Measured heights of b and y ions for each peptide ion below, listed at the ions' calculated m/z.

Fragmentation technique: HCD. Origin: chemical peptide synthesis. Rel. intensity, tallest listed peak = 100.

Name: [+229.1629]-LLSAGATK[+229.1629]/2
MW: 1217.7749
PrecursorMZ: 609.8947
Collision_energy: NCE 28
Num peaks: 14
343.2543 100 b1
376.2757 34 y1
456.3383 82 b2
477.3234 26 y2
543.3704 38 b3
548.3605 13 y3
605.3820 62 y4
614.4075 35 b4
671.4290 10 b5
676.4191 41 y5
742.4661 16 b6
763.4511 74 y6
843.5137 8 b7
876.5352 58 y7

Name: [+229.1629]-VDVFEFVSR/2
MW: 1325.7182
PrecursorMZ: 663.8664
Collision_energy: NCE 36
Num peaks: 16
175.1190 52 y1
262.1510 11 y2
329.2386 24 b1
361.2194 6 y3
444.2656 74 b2
508.2878 42 y4
543.3340 34 b3
637.3304 7 y5
690.4024 32 b4
784.3988 20 y6
819.4450 100 b5
883.4672 72 y7
966.5134 58 b6
998.4942 48 y8
1065.5818 18 b7
1152.6139 15 b8

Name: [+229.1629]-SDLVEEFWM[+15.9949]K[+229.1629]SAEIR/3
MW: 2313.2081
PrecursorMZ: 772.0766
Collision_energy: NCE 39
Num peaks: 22
175.1190 51 y1
288.2030 100 y2
317.2022 12 b1
417.2456 4 y3
432.2292 59 b2
466.7899 9 y6^2
488.2827 9 y4
545.3132 30 b3
575.3148 11 y5
633.3473 2 y8^2
644.3817 31 b4
706.8815 5 y9^2
773.4243 32 b5
885.4583 1 y12^2
902.4669 33 b6
932.5726 4 y6
942.0004 2 y13^2
949.4921 2 b12^2
1014.0134 5 b13^2
1049.5353 21 b7
1070.5554 3 b14^2
1235.6146 2 b8

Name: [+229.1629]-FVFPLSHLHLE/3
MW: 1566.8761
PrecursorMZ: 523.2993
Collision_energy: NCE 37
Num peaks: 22
148.0604 8 y1
261.1445 8 y2
324.6768 3 y5^2
368.1928 3 y6^2
377.2386 33 b1
398.2034 27 y3
473.2613 4 y8^2
476.3070 89 b2
511.2875 8 y4
529.3052 12 b7^2
585.8473 6 b8^2
623.3754 100 b3
648.3464 5 y5
654.3767 4 b9^2
720.4282 1 b4
735.3784 17 y6
833.5123 7 b5
848.4625 7 y7
920.5443 11 b6
945.5153 8 y8
1057.6033 2 b7
1170.6873 2 b8

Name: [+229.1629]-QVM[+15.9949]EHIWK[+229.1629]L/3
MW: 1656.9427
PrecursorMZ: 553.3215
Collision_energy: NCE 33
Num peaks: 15
338.2232 2 y3^2
358.2288 5 b1
394.7652 2 y4^2
435.7207 60 b5^2
457.2972 8 b2
463.2947 5 y5^2
489.3598 35 y2
492.2627 12 b6^2
585.3024 2 b7^2
604.3326 6 b3
650.8679 2 y8^2
675.4391 100 y3
733.3752 17 b4
788.5232 30 y4
870.4341 8 b5

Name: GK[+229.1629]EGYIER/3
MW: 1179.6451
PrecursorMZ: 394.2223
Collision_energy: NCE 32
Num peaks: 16
175.1190 56 y1
208.1470 7 b2^2
209.1264 7 y3^2
272.6682 37 b3^2
301.1790 20 b4^2
304.1616 64 y2
382.7107 8 b5^2
415.2866 55 b2
417.2456 100 y3
503.7740 5 b7^2
544.3292 16 b3
580.3090 31 y4
601.3507 10 b4
637.3304 73 y5
764.4140 7 b5
766.3730 12 y6

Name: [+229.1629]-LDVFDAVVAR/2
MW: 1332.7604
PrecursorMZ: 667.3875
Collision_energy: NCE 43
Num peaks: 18
175.1190 73 y1
246.1561 13 y2
343.2543 19 b1
345.2245 7 y3
444.2929 6 y4
458.2812 74 b2
515.3300 100 y5
557.3496 37 b3
630.3569 8 y6
704.4180 11 b4
777.4254 10 y7
819.4450 78 b5
876.4938 36 y8
890.4821 48 b6
989.5505 14 b7
991.5208 12 y9
1088.6189 2 b8
1159.6560 5 b9